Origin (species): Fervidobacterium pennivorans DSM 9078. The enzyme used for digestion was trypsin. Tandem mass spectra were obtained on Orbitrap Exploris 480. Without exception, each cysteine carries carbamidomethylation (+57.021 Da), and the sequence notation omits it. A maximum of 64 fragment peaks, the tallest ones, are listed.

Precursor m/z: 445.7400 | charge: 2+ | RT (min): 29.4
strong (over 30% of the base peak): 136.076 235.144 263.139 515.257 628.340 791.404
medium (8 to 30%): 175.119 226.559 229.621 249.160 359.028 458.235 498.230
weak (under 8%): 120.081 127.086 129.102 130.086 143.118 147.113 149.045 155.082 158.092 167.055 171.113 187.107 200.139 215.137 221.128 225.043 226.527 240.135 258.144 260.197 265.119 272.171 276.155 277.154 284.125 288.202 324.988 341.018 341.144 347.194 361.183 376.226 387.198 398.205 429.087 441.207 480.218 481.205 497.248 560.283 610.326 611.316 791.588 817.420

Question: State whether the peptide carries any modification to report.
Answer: No, nothing to report.

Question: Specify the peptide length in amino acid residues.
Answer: Residue count: 8.

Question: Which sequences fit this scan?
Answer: VYLGPGER (secure, 99%)

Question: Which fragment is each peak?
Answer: y1 = 175.119, y3 = 361.183, y4 = 458.235, y4^2+ = 229.621, y5 = 515.257, y6 = 628.340, y7 = 791.404, b2 = 263.139, b3 = 376.226, y1-17 = 158.092, y4-17 = 441.207, y5-18 = 497.248, y5-17 = 498.230, y6-18 = 610.326, y6-17 = 611.316, y7-18^2+ = 387.198, a2 = 235.144, internal GP-28 = 127.086, internal LG-28 = 143.118, internal GP = 155.082, internal LG = 171.113, internal YL-28 = 249.160, internal YL = 277.154, internal PGE = 284.125, internal GPGE = 341.144, imm(Y) = 136.076